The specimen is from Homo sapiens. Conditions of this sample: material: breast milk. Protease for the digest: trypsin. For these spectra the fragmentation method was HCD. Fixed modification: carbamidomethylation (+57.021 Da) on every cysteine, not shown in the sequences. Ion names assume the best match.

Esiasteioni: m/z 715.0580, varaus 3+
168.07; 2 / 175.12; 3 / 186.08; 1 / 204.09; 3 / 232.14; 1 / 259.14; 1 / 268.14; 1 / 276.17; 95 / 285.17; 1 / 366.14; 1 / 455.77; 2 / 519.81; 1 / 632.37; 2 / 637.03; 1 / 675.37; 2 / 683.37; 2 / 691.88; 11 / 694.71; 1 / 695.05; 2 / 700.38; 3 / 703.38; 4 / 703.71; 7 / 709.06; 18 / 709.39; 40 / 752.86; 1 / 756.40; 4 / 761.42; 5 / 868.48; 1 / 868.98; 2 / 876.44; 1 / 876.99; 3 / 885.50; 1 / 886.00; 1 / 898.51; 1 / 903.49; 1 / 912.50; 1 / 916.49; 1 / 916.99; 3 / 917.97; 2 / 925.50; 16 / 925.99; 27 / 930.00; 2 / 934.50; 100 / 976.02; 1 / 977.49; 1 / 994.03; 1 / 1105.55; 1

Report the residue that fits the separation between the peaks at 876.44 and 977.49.
A residue mass of 101.05, that of threonine (T), matches the observed gap of 101.05.

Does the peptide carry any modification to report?
No.

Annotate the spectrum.
175.12 [y(1)], 259.14 [y(2)-NH3], 268.14 [b(2)-NH3], 276.17 [y(2)], 285.17 [b(2)], 455.77 [b(7) 2+], 519.81 [b(8) 2+], 632.37 [y(5)], 683.37 [b(11)-NH3 2+], 691.88 [b(11) 2+], 709.06 [parent-H2O 3+], 709.39 [parent-NH3 3+], 756.40 [b(12) 2+], 761.42 [y(6)], 868.48 [b(14)-NH3 2+], 868.98 [b(14)-NH3 2+ isotope], 876.44 [y(7)], 876.99 [b(14) 2+], 925.50 [b(15)-H2O 2+], 925.99 [b(15)-NH3 2+], 930.00 [y(15) 2+], 934.50 [b(15) 2+], 976.02 [b(16)-H2O 2+], 977.49 [y(8)], 1105.55 [y(9)]

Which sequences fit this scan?
* QRNILREKQTDEIKDTR (prob. 0.99)

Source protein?
Alpha-S1-casein (CSN1S1, P47710), residues 52 to 68.

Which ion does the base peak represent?
At m/z 934.50: b(15) 2+, corresponding to the first 15 residues (QRNILREKQTDEIKD), charge 2+.